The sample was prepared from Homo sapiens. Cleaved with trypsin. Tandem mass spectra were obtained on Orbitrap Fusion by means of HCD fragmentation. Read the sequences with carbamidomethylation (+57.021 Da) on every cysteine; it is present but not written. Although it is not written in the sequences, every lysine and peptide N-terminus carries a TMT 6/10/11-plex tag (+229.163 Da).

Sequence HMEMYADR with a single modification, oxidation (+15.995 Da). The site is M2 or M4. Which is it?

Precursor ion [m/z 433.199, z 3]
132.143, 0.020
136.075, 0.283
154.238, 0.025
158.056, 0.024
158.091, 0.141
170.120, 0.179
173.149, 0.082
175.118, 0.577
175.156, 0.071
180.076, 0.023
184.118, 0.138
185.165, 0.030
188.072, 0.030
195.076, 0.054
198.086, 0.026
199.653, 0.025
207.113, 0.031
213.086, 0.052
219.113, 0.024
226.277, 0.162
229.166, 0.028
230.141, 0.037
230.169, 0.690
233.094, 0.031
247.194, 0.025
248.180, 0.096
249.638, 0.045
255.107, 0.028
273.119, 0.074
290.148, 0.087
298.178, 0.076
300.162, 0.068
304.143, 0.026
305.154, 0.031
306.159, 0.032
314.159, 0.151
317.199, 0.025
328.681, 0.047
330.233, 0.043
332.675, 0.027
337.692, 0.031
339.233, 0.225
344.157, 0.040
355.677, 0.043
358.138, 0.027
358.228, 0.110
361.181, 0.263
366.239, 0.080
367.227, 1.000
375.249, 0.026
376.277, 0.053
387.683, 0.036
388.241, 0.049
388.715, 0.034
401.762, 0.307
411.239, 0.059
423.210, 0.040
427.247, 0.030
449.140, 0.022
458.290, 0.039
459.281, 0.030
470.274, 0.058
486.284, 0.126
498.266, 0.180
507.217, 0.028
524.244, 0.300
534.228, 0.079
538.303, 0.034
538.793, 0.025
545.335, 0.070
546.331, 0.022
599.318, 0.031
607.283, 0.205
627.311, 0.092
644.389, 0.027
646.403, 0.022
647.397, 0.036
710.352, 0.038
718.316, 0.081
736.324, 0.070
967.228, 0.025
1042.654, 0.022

Answer: M4 (HMEM(ox)YADR). The assignment to M4 agrees with b3²⁺ at 314.159, b2 at 498.266 and b3 at 627.311, while the assignment to M2 does not.

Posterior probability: 99%
Peak annotations:
y1: 175.118
y2: 290.148
y3: 361.181
y4: 524.244
b1: 367.227
b1²⁺: 184.118
b2: 498.266
b2²⁺: 249.638
b3: 627.311
b3²⁺: 314.159
y1-NH3: 158.091
y2-NH3: 273.119
y3-NH3: 344.157
y4-NH3: 507.217
y5-CH4SO: 607.283
y6-CH4SO: 736.324
b3-H2O²⁺: 305.154
b4-CH4SO: 710.352
a1: 339.233
a2: 470.274
a3: 599.318
Imm-Y: 136.075
tag ion: 230.169